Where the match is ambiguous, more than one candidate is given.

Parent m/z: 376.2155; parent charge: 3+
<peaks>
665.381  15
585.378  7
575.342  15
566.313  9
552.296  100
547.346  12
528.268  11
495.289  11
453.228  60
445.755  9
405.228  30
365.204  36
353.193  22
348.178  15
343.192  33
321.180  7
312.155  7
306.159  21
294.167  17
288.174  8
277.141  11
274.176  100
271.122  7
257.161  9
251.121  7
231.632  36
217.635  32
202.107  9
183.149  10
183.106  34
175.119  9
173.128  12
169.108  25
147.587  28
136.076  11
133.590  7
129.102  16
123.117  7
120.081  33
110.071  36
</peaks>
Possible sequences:
1. HRAPIFMRV | 0.99
Mods: none; Molecular formula: C51H83N17O10S; Calculated mass: 1125.6230 Da; Mass error: +1.5 ppm; Backbone bonds with an ion: 6 of 8
Assigned peaks: 110.071 imm(H) | 120.081 imm(F) | 147.587 b2 2+ | 183.106 b3 2+ | 231.632 b4 2+ | 257.161 y2-NH3 | 277.141 b2-NH3 | 288.174 b5 2+ | 294.167 b2 | 348.178 b3-NH3 | 353.193 b6-NH3 2+ | 365.204 b3 | 405.228 y3 | 495.289 y8 2+ | 547.346 a5 | 552.296 y4 | 575.342 b5 | 665.381 y5

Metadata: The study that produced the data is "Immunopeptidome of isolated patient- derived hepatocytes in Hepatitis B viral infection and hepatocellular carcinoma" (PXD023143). Origin (species): Homo sapiens. Conditions of this sample: extract: HLA-I bound peptides (immunoprecipitation). There was no protease digestion in this experiment. How were the spectra acquired? On Orbitrap Fusion Lumos, using HCD.